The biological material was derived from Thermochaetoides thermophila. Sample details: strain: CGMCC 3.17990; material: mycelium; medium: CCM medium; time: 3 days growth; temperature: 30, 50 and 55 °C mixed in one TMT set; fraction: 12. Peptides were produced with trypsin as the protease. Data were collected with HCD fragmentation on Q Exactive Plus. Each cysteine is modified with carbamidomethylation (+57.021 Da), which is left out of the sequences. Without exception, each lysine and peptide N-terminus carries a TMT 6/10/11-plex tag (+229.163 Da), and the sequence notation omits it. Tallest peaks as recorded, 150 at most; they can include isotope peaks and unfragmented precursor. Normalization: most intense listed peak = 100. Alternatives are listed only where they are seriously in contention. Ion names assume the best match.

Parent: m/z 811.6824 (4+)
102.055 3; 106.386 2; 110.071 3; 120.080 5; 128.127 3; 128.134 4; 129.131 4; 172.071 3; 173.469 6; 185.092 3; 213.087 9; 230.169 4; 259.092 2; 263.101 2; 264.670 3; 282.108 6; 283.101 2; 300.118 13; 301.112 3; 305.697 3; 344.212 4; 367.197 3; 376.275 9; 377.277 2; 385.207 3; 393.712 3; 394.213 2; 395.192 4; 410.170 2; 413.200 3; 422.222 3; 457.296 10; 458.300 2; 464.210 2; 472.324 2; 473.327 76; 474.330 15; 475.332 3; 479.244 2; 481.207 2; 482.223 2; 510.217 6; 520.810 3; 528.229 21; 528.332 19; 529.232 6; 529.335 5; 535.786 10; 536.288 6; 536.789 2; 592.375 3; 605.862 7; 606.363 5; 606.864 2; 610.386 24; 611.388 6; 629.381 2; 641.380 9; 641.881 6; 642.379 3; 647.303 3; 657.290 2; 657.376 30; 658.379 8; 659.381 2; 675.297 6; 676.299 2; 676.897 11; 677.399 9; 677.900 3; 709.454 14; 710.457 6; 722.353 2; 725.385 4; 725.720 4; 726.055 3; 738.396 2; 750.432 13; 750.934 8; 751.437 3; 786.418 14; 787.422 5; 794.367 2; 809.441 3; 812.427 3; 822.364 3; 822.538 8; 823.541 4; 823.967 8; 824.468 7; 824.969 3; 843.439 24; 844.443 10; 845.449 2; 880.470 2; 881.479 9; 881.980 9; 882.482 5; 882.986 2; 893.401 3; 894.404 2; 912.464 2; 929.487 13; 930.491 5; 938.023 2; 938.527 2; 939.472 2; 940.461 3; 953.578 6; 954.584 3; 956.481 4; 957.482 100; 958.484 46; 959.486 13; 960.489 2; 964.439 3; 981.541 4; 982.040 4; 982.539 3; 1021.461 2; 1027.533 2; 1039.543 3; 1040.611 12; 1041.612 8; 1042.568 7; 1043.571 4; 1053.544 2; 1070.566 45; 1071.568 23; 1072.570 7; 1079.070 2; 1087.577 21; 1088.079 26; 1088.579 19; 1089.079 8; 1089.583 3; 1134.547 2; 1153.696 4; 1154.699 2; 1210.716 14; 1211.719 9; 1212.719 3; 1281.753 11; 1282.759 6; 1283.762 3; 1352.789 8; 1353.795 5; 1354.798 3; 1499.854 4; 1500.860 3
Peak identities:
| m/z | ion |
|---|---|
| 376.275 | y1 |
| 473.327 | y2 |
| 610.386 | y3 |
| 305.697 | y3^2+ |
| 709.454 | y4 |
| 822.538 | y5 |
| 953.578 | y6 |
| 1040.611 | y7 |
| 520.810 | y7^2+ |
| 1153.696 | y8 |
| 1210.716 | y9 |
| 605.862 | y9^2+ |
| 1281.753 | y10 |
| 641.380 | y10^2+ |
| 1352.789 | y11 |
| 676.897 | y11^2+ |
| 1499.854 | y12 |
| 750.432 | y12^2+ |
| 823.967 | y13^2+ |
| 881.479 | y14^2+ |
| 938.023 | y15^2+ |
| 981.541 | y16^2+ |
| 1087.577 | y18^2+ |
| 725.385 | y18^3+ |
| 344.212 | b1 |
| 457.296 | b2 |
| 528.332 | b3 |
| 657.376 | b4 |
| 786.418 | b5 |
| 843.439 | b6 |
| 957.482 | b7 |
| 1070.566 | b8 |
| 592.375 | y3-H2O |
| 939.472 | b7-H2O |
| 940.461 | b7-NH3 |
| 1053.544 | b8-NH3 |
| 629.381 | a4 |
| 929.487 | a7 |
| 1042.568 | a8 |
| 172.071 | int(GN) |
| 185.092 | int(PD-CO) |
| 213.087 | int(PD) |
| 259.092 | int(EE) |
| 263.101 | int(DF) |
| 282.108 | int(PDS-H2O) |
| 283.101 | int(EGN-H2O) |
| 300.118 | int(PDS) |
| 301.112 | int(EGN) |
| 410.170 | int(DFF) |
| 413.200 | int(IPDS) |
| 481.207 | int(DFFA) |
| 528.229 | int(PDSLD) |
| 675.297 | int(PDSLDF) |
| 102.055 | immonium E |
| 110.071 | immonium H |
| 120.080 | immonium F |
| 230.169 | intact tag |
| 128.127 | tag reporter |
| 128.134 | tag reporter |
| 129.131 | tag reporter |
| 377.277 | y1 13C |
| 458.300 | b2 13C |
| 474.330 | y2 13C |
| 475.332 | y2 13C2 |
| 529.232 | int(PDSLD) 13C |
| 529.335 | b3 13C |
| 606.363 | y9^2+ 13C |
| 606.864 | y9^2+ 13C2 |
| 611.388 | y3 13C |
| 641.881 | y10^2+ 13C |
| 642.379 | y10^2+ 13C2 |
| 658.379 | b4 13C |
| 659.381 | b4 13C2 |
| 676.299 | int(PDSLDF) 13C |
| 677.399 | y11^2+ 13C |
| 677.900 | y11^2+ 13C2 |
| 710.457 | y4 13C |
| 725.720 | y18^3+ 13C |
| 726.055 | y18^3+ 13C2 |
| 750.934 | y12^2+ 13C |
| 751.437 | y12^2+ 13C2 |
| 787.422 | b5 13C |
| 823.541 | y5 13C |
| 824.468 | y13^2+ 13C |
| 824.969 | y13^2+ 13C2 |
| 844.443 | b6 13C |
| 845.449 | b6 13C2 |
| 881.980 | y14^2+ 13C |
| 882.482 | y14^2+ 13C2 |
| 882.986 | y14^2+ 13C3 |
| 930.491 | a7 13C |
| 938.527 | y15^2+ 13C |
| 954.584 | y6 13C |
| 958.484 | b7 13C |
| 959.486 | b7 13C2 |
| 960.489 | b7 13C3 |
| 982.040 | y16^2+ 13C |
| 982.539 | y16^2+ 13C2 |
| 1041.612 | y7 13C |
| 1043.571 | a8 13C |
| 1071.568 | b8 13C |
| 1072.570 | b8 13C2 |
| 1088.079 | y18^2+ 13C |
| 1088.579 | y18^2+ 13C2 |
| 1089.079 | y18^2+ 13C3 |
| 1154.699 | y8 13C |
| 1211.719 | y9 13C |
| 1212.719 | y9 13C2 |
| 1282.759 | y10 13C |
| 1283.762 | y10 13C2 |
| 1353.795 | y11 13C |
| 1354.798 | y11 13C2 |
| 1500.860 | y12 13C |
Peptide call: NIAEEGNIPDSLDFFAAGLSMIVHPK (0.99)
Mods: only the fixed ones
Molecular formula: C141[13C]8H233N33[15N]2O43S
Theoretical neutral mass: 3242.7051 Da
Precursor error: -1.4 ppm
Intensity explained: 90%
Cleavages seen: 24 of 25
From protein: coproporphyrinogen oxidase (CTHT_0005000, G0RY10)
Position in protein: 103-128
Organism: Chaetomium thermophilum
Order taken from the database: P9-D10